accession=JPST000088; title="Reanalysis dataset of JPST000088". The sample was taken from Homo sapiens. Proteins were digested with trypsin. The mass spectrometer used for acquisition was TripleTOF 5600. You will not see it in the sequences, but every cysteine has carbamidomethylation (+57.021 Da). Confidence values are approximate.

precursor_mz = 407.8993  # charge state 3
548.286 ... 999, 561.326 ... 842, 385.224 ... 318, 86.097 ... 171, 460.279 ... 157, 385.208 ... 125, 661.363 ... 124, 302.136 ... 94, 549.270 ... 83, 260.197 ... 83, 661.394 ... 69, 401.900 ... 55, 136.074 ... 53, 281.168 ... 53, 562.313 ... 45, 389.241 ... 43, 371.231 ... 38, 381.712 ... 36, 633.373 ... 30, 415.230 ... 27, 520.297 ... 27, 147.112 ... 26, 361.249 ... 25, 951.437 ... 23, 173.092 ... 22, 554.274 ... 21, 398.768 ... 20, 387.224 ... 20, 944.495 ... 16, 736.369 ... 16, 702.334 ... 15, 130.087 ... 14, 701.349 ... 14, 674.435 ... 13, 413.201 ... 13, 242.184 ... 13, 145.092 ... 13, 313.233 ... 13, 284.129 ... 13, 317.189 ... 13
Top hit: RLDYITAEIK (0.99)
Formula: C55H92N14O17; Precursor error: -0.3 ppm; Explained intensity: 84%; Backbone bonds with an ion: 7 of 9; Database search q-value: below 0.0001; Observed mass: 1220.676 Da; Order not shown by the fragments: R1-D3
Annotated peaks: b4 at 548.286; y5 at 561.326; b3 at 385.224; imm(L/I) at 86.097; y4 at 460.279; b5 at 661.363; int(TAE) at 302.136; y2 at 260.197; p-H2O 3+ at 401.900; imm(Y) at 136.074; y5 2+ at 281.168; y3 at 389.241; y3-H2O at 371.231; b6 2+ at 381.712; a5 at 633.373; y1 at 147.112; int(TA) at 173.092; b8-H2O at 944.495; y1-NH3 at 130.087